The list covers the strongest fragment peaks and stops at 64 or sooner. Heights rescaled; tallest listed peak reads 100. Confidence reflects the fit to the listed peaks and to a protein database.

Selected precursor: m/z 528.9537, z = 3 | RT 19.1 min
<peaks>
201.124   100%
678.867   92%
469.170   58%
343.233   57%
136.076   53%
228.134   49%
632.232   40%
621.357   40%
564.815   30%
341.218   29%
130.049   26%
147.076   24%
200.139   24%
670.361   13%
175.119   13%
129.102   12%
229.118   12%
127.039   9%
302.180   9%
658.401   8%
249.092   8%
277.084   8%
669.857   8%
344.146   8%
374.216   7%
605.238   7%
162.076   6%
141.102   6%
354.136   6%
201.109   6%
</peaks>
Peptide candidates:
- DIDLAARGDGVKAQR - 90%
Mods: none; Chemical formula: C65H113N23O23; Mass error: +0.8 ppm; Intensity explained: 45%; Backbone bonds with an ion: 6 of 14; Observed mass: 1583.839 Da; Order not fixed by the main ion series: D1-I2, A5-D9, G10-K12, A13-Q14
Ion assignments:
y1+	175.12
y3+	374.22
y6+	658.40
y11++	564.82
y12++	621.36
y13++	678.87
b2+	229.12
b3+	344.15
y13-NH3++	670.36
a2+	201.12
internal-KA	200.14

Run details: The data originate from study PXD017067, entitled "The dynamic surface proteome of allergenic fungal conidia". Recorded for this sample: material: resting conidia. Proteins were digested with trypsin. Measured on Q Exactive.